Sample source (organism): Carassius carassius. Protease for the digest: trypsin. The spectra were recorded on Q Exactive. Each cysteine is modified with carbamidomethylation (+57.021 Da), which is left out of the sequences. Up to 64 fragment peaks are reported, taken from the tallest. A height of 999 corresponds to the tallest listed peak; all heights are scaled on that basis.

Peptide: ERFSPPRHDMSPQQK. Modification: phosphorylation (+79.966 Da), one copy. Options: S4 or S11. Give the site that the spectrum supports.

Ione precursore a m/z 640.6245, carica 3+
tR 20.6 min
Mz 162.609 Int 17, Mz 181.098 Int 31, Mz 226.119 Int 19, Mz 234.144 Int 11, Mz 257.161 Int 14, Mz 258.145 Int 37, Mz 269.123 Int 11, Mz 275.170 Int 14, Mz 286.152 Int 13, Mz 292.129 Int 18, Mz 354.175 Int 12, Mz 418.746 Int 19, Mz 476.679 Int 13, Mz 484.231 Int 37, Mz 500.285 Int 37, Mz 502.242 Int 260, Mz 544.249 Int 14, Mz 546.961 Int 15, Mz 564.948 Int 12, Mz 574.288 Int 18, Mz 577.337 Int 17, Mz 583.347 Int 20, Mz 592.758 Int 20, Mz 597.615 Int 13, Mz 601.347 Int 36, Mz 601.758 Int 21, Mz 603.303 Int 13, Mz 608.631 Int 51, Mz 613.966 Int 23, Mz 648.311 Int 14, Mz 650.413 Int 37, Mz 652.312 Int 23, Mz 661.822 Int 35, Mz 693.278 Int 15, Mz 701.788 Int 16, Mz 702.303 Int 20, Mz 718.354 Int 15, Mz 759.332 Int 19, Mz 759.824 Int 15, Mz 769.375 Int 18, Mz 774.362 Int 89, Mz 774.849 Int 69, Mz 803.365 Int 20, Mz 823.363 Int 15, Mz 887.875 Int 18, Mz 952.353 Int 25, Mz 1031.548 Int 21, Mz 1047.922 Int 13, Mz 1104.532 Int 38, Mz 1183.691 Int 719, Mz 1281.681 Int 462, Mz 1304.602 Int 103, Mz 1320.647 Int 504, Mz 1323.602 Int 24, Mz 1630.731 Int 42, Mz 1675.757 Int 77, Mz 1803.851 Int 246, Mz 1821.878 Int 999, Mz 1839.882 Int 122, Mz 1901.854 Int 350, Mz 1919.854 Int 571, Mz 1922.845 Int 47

Assigned site S4: ERFS(ph)PPRHDMSPQQK. S4 accounts for b(9)²⁺ at 601.758, y(6) at 718.354 and y(11) at 1320.647, which S11 cannot do.

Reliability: confident, 98%
Interpreted peaks: 257.161 y(2)-H2O, 258.145 y(2)-NH3, 269.123 b(2)-NH3, 275.170 y(2), 286.152 b(2), 500.285 y(4), 502.242 b(4)-H3PO4, 544.249 b(8)²⁺, 592.758 b(9)-H2O²⁺, 597.615 y(14)³⁺, 601.758 b(9)²⁺, 603.303 y(10)-H2O²⁺, 652.312 y(11)-NH3²⁺, 701.788 b(11)-H2O²⁺, 718.354 y(6), 759.332 b(12)²⁺, 774.362 b(13)-H3PO4²⁺, 823.363 b(13)²⁺, 1104.532 b(9)-H3PO4, 1320.647 y(11), 1675.757 b(14)-H3PO4, 1919.854 p